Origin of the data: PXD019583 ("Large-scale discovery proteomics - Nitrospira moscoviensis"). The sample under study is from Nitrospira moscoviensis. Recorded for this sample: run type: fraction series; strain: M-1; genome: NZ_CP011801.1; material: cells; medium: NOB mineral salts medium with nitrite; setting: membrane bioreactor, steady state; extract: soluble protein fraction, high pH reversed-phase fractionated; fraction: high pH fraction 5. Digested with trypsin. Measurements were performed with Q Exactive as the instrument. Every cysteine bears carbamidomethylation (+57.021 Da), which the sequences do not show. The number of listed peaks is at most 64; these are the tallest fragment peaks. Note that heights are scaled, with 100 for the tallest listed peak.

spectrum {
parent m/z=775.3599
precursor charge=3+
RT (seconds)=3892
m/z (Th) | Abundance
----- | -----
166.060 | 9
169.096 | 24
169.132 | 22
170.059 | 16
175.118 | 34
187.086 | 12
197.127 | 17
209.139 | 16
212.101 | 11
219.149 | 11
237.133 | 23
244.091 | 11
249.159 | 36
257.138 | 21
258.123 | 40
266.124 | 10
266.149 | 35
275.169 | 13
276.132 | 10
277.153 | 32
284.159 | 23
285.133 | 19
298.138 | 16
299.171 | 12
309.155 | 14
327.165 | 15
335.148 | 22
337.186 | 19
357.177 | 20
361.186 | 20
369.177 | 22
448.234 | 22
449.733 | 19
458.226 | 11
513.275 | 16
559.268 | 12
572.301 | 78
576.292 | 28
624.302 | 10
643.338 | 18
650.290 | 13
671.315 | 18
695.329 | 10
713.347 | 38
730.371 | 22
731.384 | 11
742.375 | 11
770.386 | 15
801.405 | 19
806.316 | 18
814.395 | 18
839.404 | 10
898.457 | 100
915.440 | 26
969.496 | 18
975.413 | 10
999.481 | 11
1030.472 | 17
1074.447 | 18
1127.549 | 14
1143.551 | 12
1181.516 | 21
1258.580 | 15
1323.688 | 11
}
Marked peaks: 175.118: y1 +R; 335.148: y2 +C; 448.234: y3 +I; 576.292: y4 +Q; 713.347: y5 +H; 357.177: y5²⁺; 814.395: y6 +T; 915.440: y7 +T; 458.226: y7²⁺; 1030.472: y8 +D; 1143.551: y9 +L; 1258.580: y10 +D; 650.290: y15³⁺; 277.153: b2 +YL; 513.275: b4 +VH; 1181.516: b9; 559.268: y4-NH3; 770.386: b6-H2O; 249.159: a2
Matches:
1) YLVHFQDYDLDTTHQICR | firm, 99%
Mods: only the fixed ones; Chemical formula: C103H150N28O32S; Theoretical neutral mass: 2323.0692 Da; Mass error: -4.9 ppm; Bonds covered: 13 of 17; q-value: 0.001; Protein match: Putative Nitrite oxidoreductase, alpha subunit (NITMOv2_4538, A0A0K2GJY5); Protein positions: 486-503; Organism: Nitrospira moscoviensis; Measured neutral mass: 2323.058 Da